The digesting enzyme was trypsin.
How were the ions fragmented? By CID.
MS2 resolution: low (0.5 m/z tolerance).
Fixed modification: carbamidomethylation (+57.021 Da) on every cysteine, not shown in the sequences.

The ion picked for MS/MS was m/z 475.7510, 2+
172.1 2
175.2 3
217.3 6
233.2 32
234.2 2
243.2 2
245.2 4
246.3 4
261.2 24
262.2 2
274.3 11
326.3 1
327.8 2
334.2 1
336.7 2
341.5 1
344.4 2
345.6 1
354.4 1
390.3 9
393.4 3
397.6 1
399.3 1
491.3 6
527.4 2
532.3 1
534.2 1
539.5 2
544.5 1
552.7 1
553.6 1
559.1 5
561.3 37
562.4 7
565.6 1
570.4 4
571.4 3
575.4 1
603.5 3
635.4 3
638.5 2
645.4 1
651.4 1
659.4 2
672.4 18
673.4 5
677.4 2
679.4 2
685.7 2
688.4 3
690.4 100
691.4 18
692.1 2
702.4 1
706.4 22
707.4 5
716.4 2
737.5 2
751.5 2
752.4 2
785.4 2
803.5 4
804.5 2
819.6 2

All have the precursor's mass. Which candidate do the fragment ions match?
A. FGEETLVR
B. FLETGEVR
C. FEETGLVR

FLETGEVR, listed as B. Match counts for b and y ions: 5 for A, 10 for B and 4 for C.

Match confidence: secure
Annotation: 175.2 is y1+, 274.3 is y2+, 561.3 is y5+, 690.4 is y6+, 803.5 is y7+, 261.2 is b2+, 390.3 is b3+, 491.3 is b4+, 677.4 is b6+, 672.4 is y6-H2O+, 233.2 is a2+, 562.4 is y5+ isotope, 691.4 is y6+ isotope, 804.5 is y7+ isotope